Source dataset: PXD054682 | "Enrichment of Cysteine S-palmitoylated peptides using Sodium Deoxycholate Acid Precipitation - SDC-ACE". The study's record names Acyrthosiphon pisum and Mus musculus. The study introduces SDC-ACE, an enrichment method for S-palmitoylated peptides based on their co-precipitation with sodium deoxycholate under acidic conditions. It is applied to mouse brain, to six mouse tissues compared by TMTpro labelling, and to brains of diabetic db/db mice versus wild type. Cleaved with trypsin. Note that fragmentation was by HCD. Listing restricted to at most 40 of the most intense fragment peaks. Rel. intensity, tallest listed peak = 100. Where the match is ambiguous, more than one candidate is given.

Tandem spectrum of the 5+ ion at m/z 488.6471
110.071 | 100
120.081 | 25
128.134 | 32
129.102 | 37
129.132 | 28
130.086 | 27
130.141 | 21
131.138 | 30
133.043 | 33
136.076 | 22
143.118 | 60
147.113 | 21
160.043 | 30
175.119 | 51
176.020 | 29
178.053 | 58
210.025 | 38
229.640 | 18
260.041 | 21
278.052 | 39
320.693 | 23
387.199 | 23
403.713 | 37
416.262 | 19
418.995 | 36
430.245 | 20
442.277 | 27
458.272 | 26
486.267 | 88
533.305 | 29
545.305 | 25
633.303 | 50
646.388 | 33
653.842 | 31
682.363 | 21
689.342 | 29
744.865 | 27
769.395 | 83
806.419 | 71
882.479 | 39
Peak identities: 110.071: Imm-H | 175.119: y1 | 387.199: b3 | 416.262: y3 | 458.272: a4 | 486.267: b4 | 545.305: y4 | 633.303: b5 | 682.363: y5 | 689.342: y11++ | 744.865: y12-NH3++ | 769.395: y6 | 882.479: y7
Ranked matches: {"TREVM(+15.99)VTTQEQTHISHEQIR": "secure, 99%"}
PTMs: oxidation on M5; Chemical formula: C100H167N33O36S; Precursor error: +0.8 ppm; Organism: Mus musculus; Residues whose order the peaks leave open: T1-E3, V6-Q9, E10-H13, Q18-I19